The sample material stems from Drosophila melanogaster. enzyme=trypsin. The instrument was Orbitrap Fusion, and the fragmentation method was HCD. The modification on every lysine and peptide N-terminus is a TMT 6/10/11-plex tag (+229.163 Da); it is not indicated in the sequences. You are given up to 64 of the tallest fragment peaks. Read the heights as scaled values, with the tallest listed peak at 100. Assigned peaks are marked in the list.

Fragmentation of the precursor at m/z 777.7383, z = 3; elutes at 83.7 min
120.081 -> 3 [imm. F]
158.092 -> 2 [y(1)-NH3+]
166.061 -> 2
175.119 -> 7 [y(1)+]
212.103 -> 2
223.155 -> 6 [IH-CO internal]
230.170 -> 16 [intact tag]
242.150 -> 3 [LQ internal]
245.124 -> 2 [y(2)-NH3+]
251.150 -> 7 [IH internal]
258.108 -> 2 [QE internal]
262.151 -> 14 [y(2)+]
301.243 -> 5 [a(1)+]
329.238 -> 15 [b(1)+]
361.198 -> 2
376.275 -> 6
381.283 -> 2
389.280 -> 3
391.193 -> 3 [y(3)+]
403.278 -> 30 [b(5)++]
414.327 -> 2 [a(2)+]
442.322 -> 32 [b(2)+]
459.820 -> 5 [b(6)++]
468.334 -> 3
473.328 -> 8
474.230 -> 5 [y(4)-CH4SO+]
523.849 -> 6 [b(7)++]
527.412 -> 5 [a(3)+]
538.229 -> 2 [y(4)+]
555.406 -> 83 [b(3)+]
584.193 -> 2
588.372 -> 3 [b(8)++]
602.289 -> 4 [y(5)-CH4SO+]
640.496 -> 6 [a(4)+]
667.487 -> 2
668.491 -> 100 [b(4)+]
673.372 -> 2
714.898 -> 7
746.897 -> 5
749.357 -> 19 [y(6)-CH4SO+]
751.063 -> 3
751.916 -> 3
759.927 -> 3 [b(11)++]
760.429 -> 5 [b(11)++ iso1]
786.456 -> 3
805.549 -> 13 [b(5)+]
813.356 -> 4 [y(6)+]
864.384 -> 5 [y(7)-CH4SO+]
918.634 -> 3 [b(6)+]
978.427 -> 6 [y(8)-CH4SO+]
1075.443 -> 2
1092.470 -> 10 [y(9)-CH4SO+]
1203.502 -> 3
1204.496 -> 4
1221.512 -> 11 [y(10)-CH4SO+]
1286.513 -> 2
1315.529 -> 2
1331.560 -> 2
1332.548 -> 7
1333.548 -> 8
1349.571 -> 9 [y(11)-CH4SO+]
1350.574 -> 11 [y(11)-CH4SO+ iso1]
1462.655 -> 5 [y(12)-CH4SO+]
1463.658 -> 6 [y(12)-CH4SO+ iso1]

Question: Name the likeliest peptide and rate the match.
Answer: VLLIHLQENNDFQM[Oxidation]ESR - confident

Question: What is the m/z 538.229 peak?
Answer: The signal at m/z 538.229 is annotated y(4)+: the last 4 residues (MESR), charge 1+.

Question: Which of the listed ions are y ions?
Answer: y1, y2, y3, y4 and y6.

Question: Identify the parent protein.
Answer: Phosphotransferase (Hex-A, Q9W330), residues 165 to 181.

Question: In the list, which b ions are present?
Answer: b1, b2, b3, b4, b5, b6, b7, b8 and b11.